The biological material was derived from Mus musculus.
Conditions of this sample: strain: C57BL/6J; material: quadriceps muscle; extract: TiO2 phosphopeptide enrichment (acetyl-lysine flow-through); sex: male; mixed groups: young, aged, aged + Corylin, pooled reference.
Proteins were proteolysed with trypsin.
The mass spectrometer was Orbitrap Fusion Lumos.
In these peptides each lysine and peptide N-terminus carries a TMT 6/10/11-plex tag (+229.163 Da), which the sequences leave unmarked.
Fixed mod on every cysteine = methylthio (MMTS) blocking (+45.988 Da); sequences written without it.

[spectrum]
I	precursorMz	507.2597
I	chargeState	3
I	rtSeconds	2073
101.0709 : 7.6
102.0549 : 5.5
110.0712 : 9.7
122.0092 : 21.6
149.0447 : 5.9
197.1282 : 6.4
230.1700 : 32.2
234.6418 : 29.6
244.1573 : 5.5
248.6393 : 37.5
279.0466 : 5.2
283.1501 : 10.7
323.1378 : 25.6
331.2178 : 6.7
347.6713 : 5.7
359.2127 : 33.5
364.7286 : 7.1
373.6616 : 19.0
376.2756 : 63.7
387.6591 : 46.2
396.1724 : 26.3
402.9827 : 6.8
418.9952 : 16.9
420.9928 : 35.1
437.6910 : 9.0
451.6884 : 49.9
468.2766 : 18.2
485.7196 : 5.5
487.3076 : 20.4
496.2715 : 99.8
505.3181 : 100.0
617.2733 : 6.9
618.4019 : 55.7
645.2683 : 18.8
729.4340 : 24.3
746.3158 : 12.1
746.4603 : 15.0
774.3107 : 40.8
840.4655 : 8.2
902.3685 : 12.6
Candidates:
  EHCEQLEK (high)
Formula: C58[13C]8H108N14[15N]2O20S2; Calculated monoisotopic mass: 1518.7576 Da; Error: -0.2 ppm; Matched intensity: 79%; Source protein: Cytochrome b-c1 complex subunit 6, mitochondrial (Uqcrh, P99028); Species: Mus musculus; Residues the ladder does not order: none
Matched peaks:
- y2, 505.32
- b2, 496.27
- y1, 376.28
- y3, 618.40
- b5(2+), 451.69
- b4(2+), 387.66
- b4, 774.31
- b2(2+), 248.64
- b1, 359.21
- intact tag, 230.17
- b3(2+), 323.14
- y4-NH3, 729.43
- y2-H2O, 487.31
- b3, 645.27
- a2, 468.28
- y4, 746.46
- b5, 902.37
- a4, 746.32
- imm. H, 110.07
- imm. Q, 101.07
- y4-H2O(2+), 364.73
- a3, 617.27
- a1, 331.22
- imm. E, 102.05
- y2-H2O(2+), 244.16
- CE internal, 279.05